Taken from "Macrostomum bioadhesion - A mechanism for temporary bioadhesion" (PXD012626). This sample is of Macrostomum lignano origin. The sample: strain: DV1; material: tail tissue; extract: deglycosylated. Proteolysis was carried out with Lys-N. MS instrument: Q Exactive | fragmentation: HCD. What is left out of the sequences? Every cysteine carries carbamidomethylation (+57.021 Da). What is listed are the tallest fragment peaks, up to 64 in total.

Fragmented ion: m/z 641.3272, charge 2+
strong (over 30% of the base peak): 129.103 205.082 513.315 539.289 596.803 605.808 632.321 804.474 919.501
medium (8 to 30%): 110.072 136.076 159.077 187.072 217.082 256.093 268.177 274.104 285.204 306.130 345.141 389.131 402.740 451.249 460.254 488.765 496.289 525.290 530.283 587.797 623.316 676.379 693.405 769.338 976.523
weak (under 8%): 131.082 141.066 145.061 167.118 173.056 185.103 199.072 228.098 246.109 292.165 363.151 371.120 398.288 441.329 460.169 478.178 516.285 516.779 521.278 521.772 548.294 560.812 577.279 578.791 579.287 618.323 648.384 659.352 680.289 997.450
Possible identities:
* KRLDYKDGTDA [99%]
Modifications: none
Precursor error: +2.9 ppm
Intensity explained: 76%
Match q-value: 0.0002
Precursor neutral mass: 1280.640 Da
Order not shown by the fragments: none
Fragment ions: internal GT-CO = 131.082 | immonium Y = 136.076 | internal GT-H2O = 141.066 | internal DG-CO = 145.061 | internal GT = 159.077 | internal DG = 173.056 | y2-H2O+ = 187.072 | internal TD-H2O = 199.072 | y2+ = 205.082 | internal TD = 217.082 | internal DGT-H2O = 256.093 | b2-NH3+ = 268.177 | internal DGT = 274.104 | b2+ = 285.204 | internal YK = 292.165 | y3+ = 306.130 | y4-H2O+ = 345.141 | y4+ = 363.151 | internal DGTD = 389.131 | b3+ = 398.288 | b6++ = 402.740 | b7-H2O++ = 451.249 | y5-H2O+ = 460.169 | b7++ = 460.254 | y5+ = 478.178 | b8++ = 488.765 | b4-NH3+ = 496.289 | b4+ = 513.315 | b9-H2O++ = 530.283 | b9++ = 539.289 | y10++ = 577.279 | b10-H2O++ = 587.797 | b10++ = 596.803 | p-H2O++ = 632.321 | a5+ = 648.384 | b5-NH3+ = 659.352 | b5+ = 676.379 | y7+ = 769.338 | b6+ = 804.474 | b7+ = 919.501 | b8+ = 976.523 | y9+ = 997.450